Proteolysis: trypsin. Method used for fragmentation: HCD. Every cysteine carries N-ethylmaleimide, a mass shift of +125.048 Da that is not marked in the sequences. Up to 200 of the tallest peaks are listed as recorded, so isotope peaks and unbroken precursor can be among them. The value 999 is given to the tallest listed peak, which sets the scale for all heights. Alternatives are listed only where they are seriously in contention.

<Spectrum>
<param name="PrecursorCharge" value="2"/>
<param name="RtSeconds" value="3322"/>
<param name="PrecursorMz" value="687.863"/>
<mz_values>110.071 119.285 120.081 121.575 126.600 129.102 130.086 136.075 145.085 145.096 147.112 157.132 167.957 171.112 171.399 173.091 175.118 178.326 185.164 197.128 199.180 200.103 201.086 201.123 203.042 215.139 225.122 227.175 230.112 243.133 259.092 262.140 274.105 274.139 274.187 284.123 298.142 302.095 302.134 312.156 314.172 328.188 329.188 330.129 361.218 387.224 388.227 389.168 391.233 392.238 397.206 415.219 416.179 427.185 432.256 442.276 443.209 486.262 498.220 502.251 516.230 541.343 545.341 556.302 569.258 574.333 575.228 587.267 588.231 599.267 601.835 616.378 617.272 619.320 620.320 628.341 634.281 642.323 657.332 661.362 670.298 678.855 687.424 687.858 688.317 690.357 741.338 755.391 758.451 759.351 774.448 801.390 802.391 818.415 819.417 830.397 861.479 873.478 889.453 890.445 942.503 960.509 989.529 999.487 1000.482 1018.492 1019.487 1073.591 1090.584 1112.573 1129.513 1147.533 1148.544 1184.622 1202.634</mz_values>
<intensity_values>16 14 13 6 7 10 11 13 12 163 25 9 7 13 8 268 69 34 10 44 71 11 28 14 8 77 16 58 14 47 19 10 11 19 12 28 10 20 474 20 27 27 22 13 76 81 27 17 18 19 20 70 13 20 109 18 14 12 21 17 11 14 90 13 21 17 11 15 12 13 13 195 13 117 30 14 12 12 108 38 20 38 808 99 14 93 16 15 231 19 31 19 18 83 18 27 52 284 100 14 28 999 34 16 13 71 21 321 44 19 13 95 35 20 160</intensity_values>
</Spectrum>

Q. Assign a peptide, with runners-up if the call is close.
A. TAEISDAAALASVR
ID confidence: secure

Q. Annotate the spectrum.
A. 175.118: y1, 274.187: y2, 361.218: y3, 432.256: y4, 545.341: y5, 616.378: y6, 758.451: y8, 873.478: y9, 960.509: y10, 1073.591: y11, 1202.634: y12, 173.091: b2, 302.134: b3, 415.219: b4, 502.251: b5, 617.272: b6, 759.351: b8, 942.503: y10-H2O, 1184.622: y12-H2O, 284.123: b3-H2O, 397.206: b4-H2O, 599.267: b6-H2O, 670.298: b7-H2O, 741.338: b8-H2O, 145.096: a2, 274.139: a3, 387.224: a4, 678.855: prec-H2O^2+, 201.086: int. AE, 201.123: int. IS, 215.139: int. EI-CO, 225.122: int. EI-H2O, 243.133: int. EI, 274.105: int. SDA, 314.172: int. AEI, 388.227: a4 13C

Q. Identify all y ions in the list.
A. y1, y2, y3, y4, y5, y6, y8, y9, y10, y11 and y12.

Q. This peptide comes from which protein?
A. BY PROTMAP: gi|472580433|gb|EMS18233.1| chromatin structure-remodeling complex protein Rsc1 [Rhodosporidium toruloides NP11] gi|647395148|emb|CDR36354.1| RHTO0S02e00848g1_1 [Rhodosporidium toruloides] (FGENESH: predicted gene_1.426, A0A0K3C7U3, Rhodotorula toruloides), residues 398 to 411.